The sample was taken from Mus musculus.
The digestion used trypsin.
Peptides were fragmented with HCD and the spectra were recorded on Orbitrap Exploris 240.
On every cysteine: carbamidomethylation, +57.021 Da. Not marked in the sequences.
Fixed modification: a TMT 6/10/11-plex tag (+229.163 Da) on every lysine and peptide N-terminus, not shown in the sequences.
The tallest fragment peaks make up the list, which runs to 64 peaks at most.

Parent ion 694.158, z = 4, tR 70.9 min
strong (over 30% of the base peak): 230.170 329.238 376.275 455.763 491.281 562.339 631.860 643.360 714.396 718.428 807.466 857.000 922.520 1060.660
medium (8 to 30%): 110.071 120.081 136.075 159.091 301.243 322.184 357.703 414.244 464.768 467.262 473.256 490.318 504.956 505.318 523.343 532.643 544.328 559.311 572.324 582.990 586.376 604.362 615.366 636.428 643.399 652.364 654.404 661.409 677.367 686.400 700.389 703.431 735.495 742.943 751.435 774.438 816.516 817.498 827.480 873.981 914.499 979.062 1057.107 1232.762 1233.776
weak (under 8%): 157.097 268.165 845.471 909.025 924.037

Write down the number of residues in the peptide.
Residue count: 21.

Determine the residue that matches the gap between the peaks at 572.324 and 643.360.
Observed difference: 71.036. Matching residue: alanine (A). Residue mass: 71.037.

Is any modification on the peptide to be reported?
None.

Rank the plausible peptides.
NEVAALTAAGKEVMIVGVGEK 0.99

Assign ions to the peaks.
- 157.097: internal VG
- 230.170: cleaved tag
- 376.275: y(1)
- 473.256: b(2)
- 505.318: y(2)
- 544.328: a(3)
- 562.339: y(3)
- 572.324: b(3)
- 586.376: internal KEV
- 615.366: a(4)
- 643.360: b(4)
- 643.399: y(4)-H2O
- 661.409: y(4)
- 686.400: a(5)
- 714.396: b(5)
- 718.428: y(5)
- 742.943: b(11) 2+
- 807.466: b(12) 2+
- 817.498: y(6)
- 827.480: b(6)
- 857.000: b(13) 2+
- 922.520: b(14) 2+
- 979.062: b(15) 2+
- 1057.107: b(17) 2+
Probably co-isolated: VPLDVIFK (2+, m/z 694.95): y(2) 523.343, y(3) 636.428, b(4) 654.404, y(4) 735.495, y(7) 1060.660